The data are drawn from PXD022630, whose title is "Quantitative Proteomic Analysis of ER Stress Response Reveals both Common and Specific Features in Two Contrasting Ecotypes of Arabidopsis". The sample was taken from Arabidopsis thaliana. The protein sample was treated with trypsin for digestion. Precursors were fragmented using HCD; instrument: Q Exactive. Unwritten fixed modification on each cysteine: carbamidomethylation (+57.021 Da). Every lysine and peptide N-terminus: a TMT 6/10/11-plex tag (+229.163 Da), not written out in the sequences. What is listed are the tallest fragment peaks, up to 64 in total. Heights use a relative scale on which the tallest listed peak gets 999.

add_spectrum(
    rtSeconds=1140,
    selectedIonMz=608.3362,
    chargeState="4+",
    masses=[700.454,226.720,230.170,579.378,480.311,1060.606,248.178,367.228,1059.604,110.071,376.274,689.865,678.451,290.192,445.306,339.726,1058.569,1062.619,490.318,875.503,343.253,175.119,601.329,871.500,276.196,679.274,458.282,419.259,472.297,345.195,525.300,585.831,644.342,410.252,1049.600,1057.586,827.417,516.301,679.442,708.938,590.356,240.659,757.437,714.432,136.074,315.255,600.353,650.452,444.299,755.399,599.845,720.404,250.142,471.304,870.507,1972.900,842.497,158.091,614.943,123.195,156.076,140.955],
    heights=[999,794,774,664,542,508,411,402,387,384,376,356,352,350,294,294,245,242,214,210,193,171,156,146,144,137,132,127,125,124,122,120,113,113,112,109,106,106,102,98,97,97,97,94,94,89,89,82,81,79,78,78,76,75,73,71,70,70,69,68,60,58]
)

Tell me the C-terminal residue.
Lysine (K).

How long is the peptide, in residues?
The peptide is 19 residues long.

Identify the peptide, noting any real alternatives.
HIVVVGSMGGTNPDHPLNK (0.99)

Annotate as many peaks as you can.
* 110.071 = immonium H
* 230.170 = intact tag
* 240.659 = b2++
* 290.192 = b3++
* 339.726 = b4++
* 367.228 = b1
* 376.274 = y1
* 419.259 = y5++
* 480.311 = b2
* 490.318 = y2
* 516.301 = y7-H2O++
* 525.300 = y7++
* 579.378 = b3
* 650.452 = a4
* 678.451 = b4
* 689.865 = y11++
* 700.454 = y4
* 827.417 = y14++
* 1049.600 = y7

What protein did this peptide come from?
Uncharacterized protein At5g02240 (At5g02240, Q94EG6), residues 127 to 145 (shared; other genes: 4).

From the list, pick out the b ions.
b1, b2, b3 and b4.

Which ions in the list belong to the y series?
y1, y2, y4, y5, y7, y11 and y14.

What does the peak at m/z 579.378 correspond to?
The peak at m/z 579.378 belongs to b3, i.e. the first 3 residues (HIV), charge 1+.